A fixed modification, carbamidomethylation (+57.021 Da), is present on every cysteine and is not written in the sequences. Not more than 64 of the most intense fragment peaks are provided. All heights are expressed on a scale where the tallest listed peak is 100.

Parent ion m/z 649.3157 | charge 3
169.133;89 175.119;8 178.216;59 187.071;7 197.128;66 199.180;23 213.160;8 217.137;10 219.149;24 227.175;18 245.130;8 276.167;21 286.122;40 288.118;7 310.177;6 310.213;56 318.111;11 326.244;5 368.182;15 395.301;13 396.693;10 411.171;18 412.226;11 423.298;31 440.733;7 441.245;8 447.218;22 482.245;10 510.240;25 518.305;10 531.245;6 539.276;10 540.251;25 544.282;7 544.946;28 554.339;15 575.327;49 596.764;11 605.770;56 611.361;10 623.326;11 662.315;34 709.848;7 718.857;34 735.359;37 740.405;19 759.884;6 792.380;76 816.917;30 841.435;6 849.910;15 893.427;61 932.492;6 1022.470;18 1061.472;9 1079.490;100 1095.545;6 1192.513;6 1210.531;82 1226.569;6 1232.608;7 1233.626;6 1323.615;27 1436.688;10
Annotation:
175.119  y1+
276.167  y2+
447.218  b8++
531.245  b10-H2O++
540.251  b10++
792.380  b15++
893.427  b8+
1061.472  b10-H2O+
1079.490  b10+
Call: AARDHREGDAGFGRSSTR
Conf.: 0.90
Other candidates: none
PTMs: none | Formula: C77H124N32O28 | Theoretical neutral mass: 1944.9263 Da | Error: -0.5 ppm | From protein: Protein SPATA31F1 (SPATA31F1, Q6ZU69) | Residues: 1056-1073 | Order not shown by the fragments: A1-G8, D9-A10, G11-S15

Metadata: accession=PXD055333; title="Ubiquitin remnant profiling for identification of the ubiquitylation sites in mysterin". Sample source (organism): Homo sapiens. Experimental condition: strain: HEK293T; material: cells; genotype: mysterin wild type overexpression; extract: K-ε-GG ubiquitin remnant peptide enrichment. Proteolysis: trypsin. Instrument and fragmentation method: Orbitrap Fusion Lumos, HCD.